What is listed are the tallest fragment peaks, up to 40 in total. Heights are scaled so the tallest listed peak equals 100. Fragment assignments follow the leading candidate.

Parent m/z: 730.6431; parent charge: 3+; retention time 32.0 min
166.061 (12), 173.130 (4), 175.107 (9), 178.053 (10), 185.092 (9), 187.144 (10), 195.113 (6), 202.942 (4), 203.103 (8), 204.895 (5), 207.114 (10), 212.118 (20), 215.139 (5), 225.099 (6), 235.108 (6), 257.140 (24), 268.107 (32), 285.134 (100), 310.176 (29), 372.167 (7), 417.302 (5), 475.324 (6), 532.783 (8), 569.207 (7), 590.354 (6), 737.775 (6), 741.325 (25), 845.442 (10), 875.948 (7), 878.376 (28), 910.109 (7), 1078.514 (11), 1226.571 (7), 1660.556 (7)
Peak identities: int SF-CO = 207.11; int HS = 225.10; int SF = 235.11; a2 = 257.14; b2 = 285.13; y2 = 310.18; b3 = 372.17; y6 = 741.33; y7 = 878.38
Plausible peptides:
  FHSFDGNC[Carbamidomethyl]FSLHGDC[Carbamidomethyl]VYK [high]
Elemental formula: C97H132N26O29S2 | Theoretical neutral mass: 2188.9095 Da | Error: -0.9 ppm | Intensity explained: 51% | Backbone bonds with an ion: 5 of 17 | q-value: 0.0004 | Precursor neutral mass: 2188.907 Da | Stretches of unproven order: F1-H2, F4-L11, G13-V16, Y17-K18

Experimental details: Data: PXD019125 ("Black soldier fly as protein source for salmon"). Biological source: Salmo salar. The study tested how diets with graded levels of black soldier fly larvae meal or paste, replacing part of the protein of a fishmeal and plant protein control diet, affect gut health, immune response and the skin mucus proteome of pre-smolt Atlantic salmon. Seven diets (two controls, three larvae meal levels, two larvae paste levels) were fed to triplicate tanks for seven weeks, and skin mucus from three fish per diet was analysed by label-free proteomics. The protease used was trypsin. The mass spectrometer used was Q Exactive, with HCD as the fragmentation method.